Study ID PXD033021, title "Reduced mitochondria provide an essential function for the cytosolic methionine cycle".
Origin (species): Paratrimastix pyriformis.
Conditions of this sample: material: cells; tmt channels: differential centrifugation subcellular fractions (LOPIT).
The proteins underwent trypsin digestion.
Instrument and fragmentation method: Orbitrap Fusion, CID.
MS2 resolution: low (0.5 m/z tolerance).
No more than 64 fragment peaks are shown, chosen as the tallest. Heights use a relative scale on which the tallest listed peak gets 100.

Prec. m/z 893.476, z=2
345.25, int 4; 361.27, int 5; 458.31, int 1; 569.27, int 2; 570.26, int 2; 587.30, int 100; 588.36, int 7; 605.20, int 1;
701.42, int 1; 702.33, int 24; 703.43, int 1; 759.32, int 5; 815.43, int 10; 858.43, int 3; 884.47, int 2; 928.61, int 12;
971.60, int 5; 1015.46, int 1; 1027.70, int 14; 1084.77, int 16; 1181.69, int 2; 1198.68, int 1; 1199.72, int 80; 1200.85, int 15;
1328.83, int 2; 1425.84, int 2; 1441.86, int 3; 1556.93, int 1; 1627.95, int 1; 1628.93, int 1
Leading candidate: [+229.1629]-DLEDILVGDPESVR
Confidence in the match: firm, 99%
Monoisotopic mass: 1784.9359 Da
Explained intensity: 93%
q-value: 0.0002
Species: Paratrimastix pyriformis
Precursor neutral mass: 1784.937 Da
Labelled peaks:
345.25	b(1)
361.27	y(3)
458.31	b(2)
587.30	y(5) or b(3)
702.33	y(6) or b(4)
759.32	y(7)
815.43	b(5)
858.43	y(8)
884.47	parent-H2O++
928.61	b(6)
971.60	y(9)
1027.70	b(7)
1084.77	b(8) or y(10)
1199.72	y(11)
1200.85	y(11) M+1
1328.83	y(12)
1425.84	b(11)
1441.86	y(13)